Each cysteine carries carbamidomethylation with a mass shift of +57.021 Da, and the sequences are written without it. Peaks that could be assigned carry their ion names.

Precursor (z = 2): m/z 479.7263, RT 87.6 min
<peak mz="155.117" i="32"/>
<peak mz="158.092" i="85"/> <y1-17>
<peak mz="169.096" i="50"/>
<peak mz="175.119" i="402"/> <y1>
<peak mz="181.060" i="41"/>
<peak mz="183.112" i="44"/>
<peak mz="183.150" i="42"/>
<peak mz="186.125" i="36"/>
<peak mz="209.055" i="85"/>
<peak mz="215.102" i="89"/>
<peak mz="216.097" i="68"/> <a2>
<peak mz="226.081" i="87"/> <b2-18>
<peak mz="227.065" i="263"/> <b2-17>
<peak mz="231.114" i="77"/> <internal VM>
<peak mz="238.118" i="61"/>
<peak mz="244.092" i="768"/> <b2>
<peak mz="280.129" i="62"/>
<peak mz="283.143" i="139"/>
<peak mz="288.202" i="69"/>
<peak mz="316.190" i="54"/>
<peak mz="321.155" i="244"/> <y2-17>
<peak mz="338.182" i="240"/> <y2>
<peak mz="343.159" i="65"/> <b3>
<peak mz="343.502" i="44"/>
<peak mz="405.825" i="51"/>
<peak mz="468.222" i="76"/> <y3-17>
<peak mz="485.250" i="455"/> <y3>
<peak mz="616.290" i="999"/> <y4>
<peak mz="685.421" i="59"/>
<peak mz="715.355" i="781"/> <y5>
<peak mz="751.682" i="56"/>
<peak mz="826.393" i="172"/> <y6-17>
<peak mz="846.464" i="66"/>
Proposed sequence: DQVMFYR
Match probability: 99%
Other contenders: nothing close
Elemental formula: C43H63N11O12S
Calculated mass: 957.4378 Da
Precursor mass error: +0.2 ppm
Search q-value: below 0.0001
Protein's organism: Pseudomonas aeruginosa
Stretches of unproven order: D1-Q2

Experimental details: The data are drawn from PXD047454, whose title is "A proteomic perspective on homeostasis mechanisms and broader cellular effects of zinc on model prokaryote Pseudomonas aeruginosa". Species: Pseudomonas aeruginosa PAO1. Recorded for this sample: material: cells; medium: M9 minimal medium; time: 16 h (mid-log phase). Proteins were proteolysed with trypsin. Measurements were performed with Q Exactive as the instrument.